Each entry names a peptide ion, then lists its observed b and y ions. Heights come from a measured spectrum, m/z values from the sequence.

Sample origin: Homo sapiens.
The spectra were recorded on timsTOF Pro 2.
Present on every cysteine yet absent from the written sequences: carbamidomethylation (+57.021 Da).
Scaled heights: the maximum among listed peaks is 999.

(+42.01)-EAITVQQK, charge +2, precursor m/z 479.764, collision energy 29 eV
356.182,200 [b3]
403.230,311 [y3]
457.229,363 [b4]
502.298,777 [y4]
603.346,999 [y5]
716.430,377 [y6]

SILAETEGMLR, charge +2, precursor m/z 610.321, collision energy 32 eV
201.123,478 [b2]
288.203,256 [y2]
314.207,384 [b3]
385.245,196 [b4]
419.243,376 [y3]
476.265,999 [y4]
514.287,171 [b5]
605.308,555 [y5]
706.355,777 [y6]
835.398,427 [y7]
906.435,615 [y8]
1019.519,529 [y9]

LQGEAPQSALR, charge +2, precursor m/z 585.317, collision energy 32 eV
428.214,168 [b4]
446.272,160 [y4]
574.331,381 [y5]
671.383,999 [y6]
742.421,412 [y7]
871.463,259 [y8]
928.485,862 [y9]
1056.543,76 [y10]

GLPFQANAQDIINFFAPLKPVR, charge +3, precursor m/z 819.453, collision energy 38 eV
250.171,879 [y4^2]
355.240,723 [y6^2]
371.240,362 [y3]
390.758,517 [y7^2]
464.292,482 [y8^2]
499.335,551 [y4]
537.827,370 [y9^2]
594.848,603 [y10^2]
612.419,353 [y5]
614.330,190 [b6]
651.390,336 [y11^2]
707.932,121 [y12^2]
709.472,999 [y6]
765.446,293 [y13^2]
780.509,224 [y7]
829.475,405 [y14^2]
864.993,517 [y15^2]
922.015,474 [y16^2]
927.577,301 [y8]
957.533,517 [y17^2]
1021.563,680 [y18^2]
1074.646,396 [y9]
1092.086,207 [b20^2]
1095.097,698 [y19^2]
1143.623,448 [y20^2]
1155.579,301 [b11]
1188.689,258 [y10]
1301.773,95 [y11]

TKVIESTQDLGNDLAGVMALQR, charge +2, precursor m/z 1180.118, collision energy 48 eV
618.339,235 [y5]
774.429,411 [y7]
845.466,470 [y8]
1187.620,431 [y11]
1244.642,999 [y12]

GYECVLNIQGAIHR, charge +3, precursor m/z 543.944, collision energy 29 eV
312.178,584 [y2]
341.193,104 [y6^2]
350.135,141 [b3]
397.735,999 [y7^2]
425.262,792 [y3]
496.299,368 [y4]
511.299,302 [y9^2]
553.320,217 [y5]
560.833,744 [y10^2]
681.379,773 [y6]
794.463,264 [y7]
908.506,113 [y8]